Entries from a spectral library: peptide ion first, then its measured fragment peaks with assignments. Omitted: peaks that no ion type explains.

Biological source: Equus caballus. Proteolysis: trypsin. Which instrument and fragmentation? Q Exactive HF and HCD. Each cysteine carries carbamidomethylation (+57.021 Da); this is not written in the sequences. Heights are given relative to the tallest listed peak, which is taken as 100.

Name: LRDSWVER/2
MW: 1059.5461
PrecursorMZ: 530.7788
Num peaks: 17
102.055 9 imm E
112.087 13 imm R-NH3
158.093 14 y1-NH3+
159.092 10 imm W
175.119 100 y1+
253.166 18 b2-NH3+
304.162 9 y2+
521.777 13 p-H2O++
522.273 19 p-NH3++
658.330 24 b5+
676.338 29 y5+
729.408 17 a6+
757.400 18 b6+
791.366 41 y6+
858.444 14 a7+
886.444 29 b7+
930.439 12 y7-NH3+
Estimated confidence: 0.99

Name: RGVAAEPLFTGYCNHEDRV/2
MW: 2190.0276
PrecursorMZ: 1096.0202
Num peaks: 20
257.160 7 y2-NH3+
274.187 58 y2+
389.214 17 y3+
455.270 5 b5+
556.319 8 a6+
567.284 8 b6-NH3+
584.314 45 b6+
655.316 5 y5+
769.360 4 y6+
794.459 4 b8+
901.930 4 b16++
941.523 3 b9+
959.437 6 b17++
1028.970 5 b18-NH3++
1037.490 6 b18++
1087.509 100 p-NH3++
1536.719 4 b14+
1607.728 20 y13+
1802.828 4 b16+
1917.856 14 b17+
Estimated confidence: 0.99

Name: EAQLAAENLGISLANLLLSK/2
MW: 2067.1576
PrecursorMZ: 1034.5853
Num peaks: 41
101.071 32 imm Q
129.102 15 y1-H2O+
147.113 13 y1+
183.077 13 b2-H2O+
185.129 9 LA internal
200.103 18 AQ internal
201.087 23 b2+
214.156 14 QL-CO internal
234.145 38 y2+
242.149 14 QL internal
272.125 17 AAE internal
311.135 89 b3-H2O+
313.186 21 AQL internal
329.146 86 b3+
347.228 35 y3+
384.226 10 AQLA internal
385.207 18 LAAE internal
424.218 40 b4-H2O+
428.217 10 AENL internal
442.227 31 b4+
460.313 29 y4+
485.274 11 a5+
495.257 36 b5-H2O+
513.267 34 b5+
566.293 14 b6-H2O+
573.399 13 y5+
584.302 24 b6+
687.442 22 y6+
713.349 10 b7+
758.478 34 y7+
827.395 10 b8+
922.461 12 b9-H2O+
940.469 16 b9+
958.594 73 y9+
1071.677 14 y10+
1128.701 100 y11+
1241.786 30 y12+
1355.826 31 y13+
1484.870 24 y14+
1555.908 35 y15+
1626.934 20 y16+
Estimated confidence: 0.99

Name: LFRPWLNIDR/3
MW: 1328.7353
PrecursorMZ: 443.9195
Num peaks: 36
112.087 8 imm R-NH3
120.081 59 imm F
157.109 7 y1-H2O+
158.094 10 y1-NH3+
159.092 14 imm W
175.119 100 y1+
200.139 21 LN-CO internal
228.134 9 LN internal
233.165 28 a2+
256.145 7 PW-CO internal
261.159 7 b2+
273.119 17 y2-NH3+
284.140 12 PW internal
290.146 25 y2+
304.177 19 FR internal
403.229 35 y3+
417.261 25 b3+
440.241 9 RPW internal
457.249 8 y7++
500.246 27 y4-NH3+
517.272 92 y4+
526.784 12 y8-NH3++
535.298 28 y8++
587.311 19 FRPW internal
600.318 27 y9-NH3++
608.831 95 y9++
630.358 24 y5+
672.398 58 a5+
700.392 67 b5+
785.481 13 a6+
813.472 9 b6+
816.430 7 y6+
895.477 7 y7-H2O+
896.459 11 y7-NH3+
913.489 39 y7+
927.520 6 b7+
Estimated confidence: 0.99

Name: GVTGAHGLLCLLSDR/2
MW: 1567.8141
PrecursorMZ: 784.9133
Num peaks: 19
110.072 31 imm H
129.102 72 a2+
157.097 15 b2+
158.093 10 y1-NH3+
175.119 65 y1+
297.155 17 b4-H2O+
377.180 10 y3+
495.271 21 y8++
523.262 23 b6+
580.288 11 b7+
592.316 49 y10++
706.872 25 y13++
763.376 28 y6+
776.403 12 p-NH3++
876.458 34 y7+
989.536 16 y8+
1029.539 14 y9-NH3+
1046.568 100 y9+
1183.636 35 y10+
Estimated confidence: 0.98

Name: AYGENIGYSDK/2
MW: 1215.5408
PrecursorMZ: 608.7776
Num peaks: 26
102.055 6 imm E
129.102 29 y1-H2O+
130.086 8 y1-NH3+
136.076 100 imm Y
147.113 14 y1+
159.076 9 GE-CO internal
187.071 5 GE internal
193.097 6 YG-CO internal
200.140 8 NI-CO internal
207.113 88 a2+
221.092 7 YG internal
228.135 4 NI internal
235.108 16 b2+
262.139 9 y2+
292.129 7 b3+
301.115 12 GEN internal
349.172 24 y3+
512.234 12 y4+
569.257 45 y5+
682.340 15 y6+
779.355 4 y7-NH3+
796.383 16 y7+
925.425 7 y8+
964.434 4 y9-H2O+
965.427 4 y9-NH3+
982.447 50 y9+
Estimated confidence: 0.99